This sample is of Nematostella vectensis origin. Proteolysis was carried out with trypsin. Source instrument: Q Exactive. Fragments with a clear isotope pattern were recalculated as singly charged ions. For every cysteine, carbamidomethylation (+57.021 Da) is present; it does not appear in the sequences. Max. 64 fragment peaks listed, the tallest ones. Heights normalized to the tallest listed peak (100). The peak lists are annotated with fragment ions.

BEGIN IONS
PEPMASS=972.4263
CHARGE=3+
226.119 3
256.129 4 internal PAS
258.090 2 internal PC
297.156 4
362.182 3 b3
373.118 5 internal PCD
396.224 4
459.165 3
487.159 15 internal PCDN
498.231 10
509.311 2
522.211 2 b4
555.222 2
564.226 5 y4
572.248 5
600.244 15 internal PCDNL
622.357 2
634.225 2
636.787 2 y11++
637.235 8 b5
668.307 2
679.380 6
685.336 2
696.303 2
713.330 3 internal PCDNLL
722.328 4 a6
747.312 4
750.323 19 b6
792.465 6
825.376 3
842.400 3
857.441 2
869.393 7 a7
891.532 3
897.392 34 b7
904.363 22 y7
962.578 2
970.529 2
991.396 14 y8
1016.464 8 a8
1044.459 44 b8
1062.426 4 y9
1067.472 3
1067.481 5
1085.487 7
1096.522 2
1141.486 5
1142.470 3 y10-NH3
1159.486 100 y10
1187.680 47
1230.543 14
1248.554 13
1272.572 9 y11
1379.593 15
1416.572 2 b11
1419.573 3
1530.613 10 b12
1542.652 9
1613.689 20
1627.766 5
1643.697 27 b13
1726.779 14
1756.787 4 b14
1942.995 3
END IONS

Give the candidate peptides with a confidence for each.
[-17.0265]-QIHCDLFFPCDNLLPASPNECCPK
Est. probability: 99%